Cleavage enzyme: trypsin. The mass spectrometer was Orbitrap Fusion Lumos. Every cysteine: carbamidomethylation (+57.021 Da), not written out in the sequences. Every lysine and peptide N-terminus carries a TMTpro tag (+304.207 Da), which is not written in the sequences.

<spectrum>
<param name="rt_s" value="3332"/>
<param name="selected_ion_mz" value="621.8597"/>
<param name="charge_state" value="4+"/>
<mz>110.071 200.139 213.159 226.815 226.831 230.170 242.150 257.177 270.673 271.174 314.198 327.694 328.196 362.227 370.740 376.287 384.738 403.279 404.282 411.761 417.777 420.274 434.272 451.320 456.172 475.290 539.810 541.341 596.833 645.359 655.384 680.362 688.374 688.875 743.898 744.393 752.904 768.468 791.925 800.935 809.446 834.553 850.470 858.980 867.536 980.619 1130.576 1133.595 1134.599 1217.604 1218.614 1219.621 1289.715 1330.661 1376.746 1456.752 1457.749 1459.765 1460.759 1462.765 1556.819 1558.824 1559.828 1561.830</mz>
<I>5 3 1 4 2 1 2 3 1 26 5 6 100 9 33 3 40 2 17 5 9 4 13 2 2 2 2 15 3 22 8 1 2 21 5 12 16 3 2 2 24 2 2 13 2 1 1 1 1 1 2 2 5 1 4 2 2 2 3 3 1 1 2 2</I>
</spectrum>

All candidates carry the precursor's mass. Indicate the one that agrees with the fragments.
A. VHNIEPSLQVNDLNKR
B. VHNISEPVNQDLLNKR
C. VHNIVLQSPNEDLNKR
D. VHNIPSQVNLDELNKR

Answer: C, VHNIVLQSPNEDLNKR.

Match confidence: 0.99
Fragment annotation: 834.553 is y(4) | 417.777 is y(4)^2+ | 475.290 is y(5)^2+ +D | 539.810 is y(6)^2+ +E | 596.833 is y(7)^2+ +N | 1289.715 is y(8) +P | 645.359 is y(8)^2+ | 1376.746 is y(9) +S | 688.875 is y(9)^2+ | 752.904 is y(10)^2+ +Q | 809.446 is y(11)^2+ +L | 858.980 is y(12)^2+ +V | 404.282 is b(1) +V | 541.341 is b(2) +H | 271.174 is b(2)^2+ | 655.384 is b(3) +N | 328.196 is b(3)^2+ | 768.468 is b(4) +I | 384.738 is b(4)^2+ | 867.536 is b(5) +V | 434.272 is b(5)^2+ | 980.619 is b(6) +L | 680.362 is y(9)-NH3^2+ | 743.898 is y(10)-H2O^2+ | 744.393 is y(10)-NH3^2+ | 800.935 is y(11)-NH3^2+ | 850.470 is y(12)-NH3^2+ | 376.287 is a(1) | 213.159 is internal IV | 242.150 is internal LQ | 456.172 is internal PNED | 110.071 is immonium H